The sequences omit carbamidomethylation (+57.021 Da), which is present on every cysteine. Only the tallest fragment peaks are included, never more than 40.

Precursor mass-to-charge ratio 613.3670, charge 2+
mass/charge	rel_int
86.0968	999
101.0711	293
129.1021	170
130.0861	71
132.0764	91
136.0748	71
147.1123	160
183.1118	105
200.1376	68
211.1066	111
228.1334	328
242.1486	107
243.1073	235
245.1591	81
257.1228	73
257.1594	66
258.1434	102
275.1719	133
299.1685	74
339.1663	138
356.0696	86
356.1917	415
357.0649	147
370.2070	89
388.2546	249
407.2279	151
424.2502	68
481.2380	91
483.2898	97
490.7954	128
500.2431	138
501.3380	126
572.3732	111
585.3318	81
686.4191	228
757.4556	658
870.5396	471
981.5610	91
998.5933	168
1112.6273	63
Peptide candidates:
#1 INQLANALLQK, 99%
Elemental formula: C54H96N16O16 | Backbone bonds with an ion: 10 of 10 | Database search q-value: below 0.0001 | Order not shown by the fragments: none
Fragment assignments: 86.0968 = immonium L/I | 757.4556 = y7+ | 870.5396 = y8+ | 356.1917 = b3+ | 228.1334 = b2+ | 101.0711 = immonium Q | 388.2546 = y3+ | 243.1073 = int NQ | 686.4191 = y6+ | 129.1021 = y1-H2O+ | 998.5933 = y9+ | 147.1123 = y1+ | 339.1663 = b3-NH3+ | 275.1719 = y2+ | 501.3380 = y4+ | 211.1066 = b2-NH3+ | 572.3732 = y5+ | 242.1486 = int QL | 258.1434 = y2-NH3+ | 981.5610 = y9-NH3+ | 370.2070 = int LANA | 299.1685 = int LAN | 257.1228 = int ANA | 130.0861 = y1-NH3+ | 200.1376 = a2+ | 257.1594 = y2-H2O+ | 1112.6273 = y10+

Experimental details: The origin of the sample is Bacillus atrophaeus ATCC 9372. Sample details: strain: ATCC 9372; material: spores; extract: SDS-PAGE single band, trypsin digest. Digestion protease: trypsin. What were the spectra measured on? Q Exactive HF.